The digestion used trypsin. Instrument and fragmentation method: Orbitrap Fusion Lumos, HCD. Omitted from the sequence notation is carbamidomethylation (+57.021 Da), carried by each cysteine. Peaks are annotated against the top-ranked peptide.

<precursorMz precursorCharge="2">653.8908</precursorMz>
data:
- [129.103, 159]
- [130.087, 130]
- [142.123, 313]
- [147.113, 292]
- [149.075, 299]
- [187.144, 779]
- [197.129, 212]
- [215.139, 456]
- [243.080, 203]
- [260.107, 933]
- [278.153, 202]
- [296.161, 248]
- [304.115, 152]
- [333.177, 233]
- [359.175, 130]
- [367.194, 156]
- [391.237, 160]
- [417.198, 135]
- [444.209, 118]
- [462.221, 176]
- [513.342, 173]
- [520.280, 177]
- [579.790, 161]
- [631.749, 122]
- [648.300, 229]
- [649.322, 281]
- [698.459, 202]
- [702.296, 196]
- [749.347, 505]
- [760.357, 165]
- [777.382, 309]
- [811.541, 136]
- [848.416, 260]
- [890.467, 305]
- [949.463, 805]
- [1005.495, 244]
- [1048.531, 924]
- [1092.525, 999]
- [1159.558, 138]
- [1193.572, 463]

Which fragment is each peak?
147.113 y1
513.342 y5
698.459 y7
811.541 y8
296.161 b3
367.194 b4
129.103 y1-H2O
130.087 y1-NH3
278.153 b3-H2O
649.322 b7-NH3
197.129 a2

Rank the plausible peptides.
1) [Gln->pyro-Glu]-QIAAELGKPVAVK [0.99]
Apparently also in the isolation window: ITSDLQEEIMK (2+, m/z 653.83): b2 215.139, y3 391.237, b4 417.198, y4 520.280, y6 777.382, y7 890.467, y8 1005.495, y9 1092.525, y10 1193.572